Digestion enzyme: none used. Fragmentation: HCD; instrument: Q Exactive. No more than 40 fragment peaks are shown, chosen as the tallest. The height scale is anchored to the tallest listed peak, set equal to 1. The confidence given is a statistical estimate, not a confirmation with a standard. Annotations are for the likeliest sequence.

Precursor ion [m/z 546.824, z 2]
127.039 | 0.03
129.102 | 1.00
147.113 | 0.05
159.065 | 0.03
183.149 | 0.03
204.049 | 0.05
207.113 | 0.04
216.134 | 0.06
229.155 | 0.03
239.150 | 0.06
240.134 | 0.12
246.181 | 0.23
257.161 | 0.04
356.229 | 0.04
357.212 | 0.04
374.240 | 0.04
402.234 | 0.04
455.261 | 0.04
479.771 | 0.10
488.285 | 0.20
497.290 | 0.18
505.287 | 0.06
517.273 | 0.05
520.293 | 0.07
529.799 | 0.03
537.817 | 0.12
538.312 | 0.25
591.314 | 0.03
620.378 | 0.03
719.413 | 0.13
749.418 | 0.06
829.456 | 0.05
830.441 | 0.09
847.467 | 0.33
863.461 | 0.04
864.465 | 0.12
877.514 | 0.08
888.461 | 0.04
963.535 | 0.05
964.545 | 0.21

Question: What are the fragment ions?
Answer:
y2	246.181
y3	374.240
y5	620.378
y6	749.418
y7	877.514
y8	964.545
b2	216.134
b6	719.413
b7	847.467
b8 2+	488.285
y2-NH3	229.155
y3-H2O	356.229
y3-NH3	357.212
b4-H2O	455.261
b7-H2O	829.456
b7-NH3	830.441
b8-NH3 2+	479.771
parent-H2O 2+	537.817
parent-NH3 2+	538.312
internal-QK	257.161

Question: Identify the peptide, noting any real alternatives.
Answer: KSKEFVQKV [0.99]